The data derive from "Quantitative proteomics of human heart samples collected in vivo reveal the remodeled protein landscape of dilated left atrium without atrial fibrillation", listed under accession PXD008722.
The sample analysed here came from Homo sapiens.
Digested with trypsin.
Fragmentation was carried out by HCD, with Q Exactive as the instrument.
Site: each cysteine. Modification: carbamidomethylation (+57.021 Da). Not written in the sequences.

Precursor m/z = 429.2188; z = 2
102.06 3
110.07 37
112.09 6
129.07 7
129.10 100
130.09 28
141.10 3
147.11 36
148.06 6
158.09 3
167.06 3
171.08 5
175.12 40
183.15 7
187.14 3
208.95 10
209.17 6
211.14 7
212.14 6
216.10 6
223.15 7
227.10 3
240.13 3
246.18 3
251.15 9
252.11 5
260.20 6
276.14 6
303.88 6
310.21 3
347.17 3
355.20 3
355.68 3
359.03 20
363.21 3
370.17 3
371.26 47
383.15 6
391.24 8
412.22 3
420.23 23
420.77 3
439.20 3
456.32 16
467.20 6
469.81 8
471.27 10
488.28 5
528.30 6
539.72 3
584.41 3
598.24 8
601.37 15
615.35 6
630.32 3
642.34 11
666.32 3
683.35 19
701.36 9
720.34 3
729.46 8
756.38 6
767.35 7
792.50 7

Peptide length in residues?
Length: 7 residues.

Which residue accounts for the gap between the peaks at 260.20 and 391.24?
Subtraction gives 131.04, which matches the residue mass of methionine (M) (131.04).

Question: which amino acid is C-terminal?
K, lysine.

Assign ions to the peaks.
y1 +K (147.11) | y2 +L (260.20) | y3 +M (391.24) | y4 +H (528.30) | y5 +N (642.34) | y6 +N (756.38) | b2 +TN (216.10) | b4 +NH (467.20) | b5 +M (598.24) | y1-H2O (129.10) | y1-NH3 (130.09) | a4 (439.20) | int. NHM (383.15) | imm H (110.07)

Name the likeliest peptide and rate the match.
TNNHMLK (prob. 90%) / TNNHIMK (prob. 5%)
The fragments do not clearly separate these candidates.